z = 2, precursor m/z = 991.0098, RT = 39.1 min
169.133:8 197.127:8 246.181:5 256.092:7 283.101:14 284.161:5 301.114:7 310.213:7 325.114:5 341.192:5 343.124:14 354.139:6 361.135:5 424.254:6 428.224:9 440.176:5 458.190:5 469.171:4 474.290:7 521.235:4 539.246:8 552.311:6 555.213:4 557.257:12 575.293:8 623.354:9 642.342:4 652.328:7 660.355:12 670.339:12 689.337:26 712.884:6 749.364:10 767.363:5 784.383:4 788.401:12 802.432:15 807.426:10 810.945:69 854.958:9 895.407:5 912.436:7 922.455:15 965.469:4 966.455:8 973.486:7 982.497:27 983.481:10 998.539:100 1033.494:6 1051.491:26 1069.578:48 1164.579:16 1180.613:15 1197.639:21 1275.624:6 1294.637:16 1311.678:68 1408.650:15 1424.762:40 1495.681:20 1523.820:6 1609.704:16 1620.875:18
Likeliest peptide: DGTSPVLNQAPLVNFSGHK
Certainty: very strong, 99%
Modified residues: none
Chemical formula: C87H137N25O28
Calculated monoisotopic mass: 1980.0065 Da
Intensity explained: 74%
Cleavages seen: 12 of 18
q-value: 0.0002
Neutral mass: 1980.005 Da
Residues the ladder does not order: D1-S4, P11-L12, G17-K19
Identified fragments:
341.192	y3
428.224	y4
575.293	y5
689.337	y6
788.401	y7
998.539	y9
1069.578	y10
1197.639	y11
1311.678	y12
1424.762	y13
712.884	y13²⁺
1523.820	y14
1620.875	y15
810.945	y15²⁺
361.135	b4
458.190	b5
557.257	b6
670.339	b7
784.383	b8
912.436	b9
983.481	b10
1180.613	y11-NH3
802.432	y15-NH3²⁺
256.092	b3-H2O
343.124	b4-H2O
440.176	b5-H2O
539.246	b6-H2O
652.328	b7-H2O
767.363	b8-NH3
895.407	b9-NH3
965.469	b10-H2O
966.455	b10-NH3
642.342	a7
982.497	parent-NH3²⁺
169.133	int PV-CO
197.127	int PV
284.161	int SPV
310.213	int PVL
424.254	int PVLN
552.311	int PVLNQ
623.354	int PVLNQA

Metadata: The material is from Arabidopsis thaliana. Proteins were digested with trypsin. Acquisition instrument: Q Exactive.